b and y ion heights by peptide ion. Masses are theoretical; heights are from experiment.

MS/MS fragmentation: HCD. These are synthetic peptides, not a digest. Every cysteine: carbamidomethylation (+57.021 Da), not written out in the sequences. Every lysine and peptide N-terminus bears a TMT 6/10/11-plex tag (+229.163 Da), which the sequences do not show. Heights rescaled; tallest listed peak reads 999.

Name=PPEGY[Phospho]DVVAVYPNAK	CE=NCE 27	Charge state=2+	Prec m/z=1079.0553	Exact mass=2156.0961
376.276 = 340 y(1)
447.313 = 120 y(2)
553.318 = 250 b(3)
610.340 = 50 b(4)
658.409 = 999 y(4)
821.472 = 659 y(5)
920.540 = 110 y(6)
968.396 = 270 b(6)
991.577 = 160 y(7)
1067.465 = 100 b(7)
1090.646 = 90 y(8)
1166.533 = 170 b(8)
1189.714 = 170 y(9)
1237.570 = 150 b(9)
1336.639 = 340 b(10)
1499.702 = 310 b(11)
1604.792 = 70 y(12)

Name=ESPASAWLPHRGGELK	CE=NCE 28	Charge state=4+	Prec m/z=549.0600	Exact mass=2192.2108
374.891 = 120 y(8)^3+
376.276 = 10 y(1)
412.586 = 30 y(9)^3+
446.245 = 20 b(2)
474.612 = 20 y(10)^3+
498.291 = 10 y(11)^3+
513.306 = 30 y(7)^2+
527.302 = 20 y(12)^3+
561.833 = 999 y(8)^2+
614.335 = 40 b(4)
618.375 = 140 y(9)^2+
701.367 = 30 b(5)
711.414 = 90 y(10)^2+
746.933 = 20 y(11)^2+
772.404 = 150 b(6)
790.449 = 20 y(12)^2+
958.483 = 40 b(7)

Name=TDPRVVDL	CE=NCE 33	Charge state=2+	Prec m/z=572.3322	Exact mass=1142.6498
331.218 = 10 b(1)
350.203 = 10 b(4)^2+
446.245 = 999 b(2)
506.785 = 70 b(7)^2+
698.420 = 599 y(6)

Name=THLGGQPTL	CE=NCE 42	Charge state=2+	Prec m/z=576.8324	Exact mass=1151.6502
132.102 = 20 y(1)
233.150 = 310 y(2)
319.695 = 210 b(4)^2+
330.202 = 250 y(3)
331.218 = 240 b(1)
348.206 = 220 b(5)^2+
411.727 = 10 y(8)^2+
412.235 = 270 b(6)^2+
468.277 = 999 b(2)
581.361 = 280 b(3)
638.382 = 180 b(4)
695.404 = 350 b(5)
822.447 = 10 y(8)
823.462 = 260 b(6)

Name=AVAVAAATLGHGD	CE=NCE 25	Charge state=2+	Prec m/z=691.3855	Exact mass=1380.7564
301.207 = 50 b(1)
328.125 = 360 y(3)
385.147 = 340 y(4)
400.276 = 80 b(2)
471.313 = 50 b(3)
498.231 = 130 y(5)
570.381 = 90 b(4)
596.356 = 999 b(11)^2+
599.278 = 90 y(6)
624.867 = 629 b(12)^2+
641.418 = 70 b(5)
712.456 = 110 b(6)
741.353 = 40 y(8)
783.493 = 180 b(7)
812.390 = 40 y(9)
884.540 = 180 b(8)
911.458 = 20 y(10)
982.495 = 50 y(11)
997.624 = 60 b(9)
1054.646 = 320 b(10)
1081.564 = 30 y(12)

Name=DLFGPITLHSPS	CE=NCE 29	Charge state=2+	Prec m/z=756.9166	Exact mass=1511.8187
203.103 = 90 y(2)
290.135 = 80 y(3)
345.197 = 30 b(1)
427.194 = 100 y(4)
458.281 = 40 b(2)
540.278 = 20 y(5)
605.350 = 70 b(3)
612.353 = 450 b(9)^2+
655.869 = 999 b(10)^2+
662.371 = 90 b(4)
704.395 = 40 b(11)^2+
872.508 = 100 b(6)
908.484 = 10 y(9)
973.556 = 150 b(7)
1086.640 = 280 b(8)
1223.699 = 40 b(9)
1310.731 = 20 b(10)

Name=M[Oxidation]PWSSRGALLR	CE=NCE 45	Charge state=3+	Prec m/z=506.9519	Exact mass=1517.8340
175.119 = 999 y(1)
288.203 = 110 y(2)
343.227 = 80 y(6)^2+
377.206 = 110 b(1)
386.743 = 80 y(7)^2+
401.287 = 70 y(3)
430.259 = 40 y(8)^2+
472.324 = 70 y(4)
523.299 = 40 y(9)^2+
529.346 = 380 y(5)
559.784 = 10 b(8)^2+
571.825 = 270 y(10)^2+
859.511 = 20 y(8)
1142.643 = 10 y(10)

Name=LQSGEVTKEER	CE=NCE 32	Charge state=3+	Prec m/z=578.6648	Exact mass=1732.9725
175.119 = 290 y(1)
304.162 = 579 y(2)
343.254 = 90 b(1)
395.735 = 20 y(4)^2+
433.204 = 20 y(3)
446.258 = 40 y(5)^2+
471.313 = 70 b(2)
495.793 = 270 y(6)^2+
558.345 = 30 b(3)
560.314 = 20 y(7)^2+
588.825 = 20 y(8)^2+
615.366 = 40 b(4)
632.341 = 100 y(9)^2+
651.395 = 150 b(8)^2+
696.370 = 230 y(10)^2+
715.916 = 999 b(9)^2+
744.409 = 270 b(5)
780.438 = 509 b(10)^2+
843.477 = 40 b(6)
891.510 = 20 y(5)

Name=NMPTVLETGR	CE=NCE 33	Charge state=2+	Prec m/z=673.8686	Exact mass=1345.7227
175.119 = 140 y(1)
232.140 = 30 y(2)
333.188 = 260 y(3)
344.213 = 290 b(1)
462.231 = 20 y(4)
475.254 = 290 b(2)
575.315 = 40 y(5)
673.354 = 999 b(4)
772.422 = 180 b(5)
775.431 = 20 y(7)
872.484 = 310 y(8)
885.507 = 90 b(6)
1003.524 = 100 y(9)
1014.549 = 130 b(7)
1115.597 = 20 b(8)
1172.618 = 30 b(9)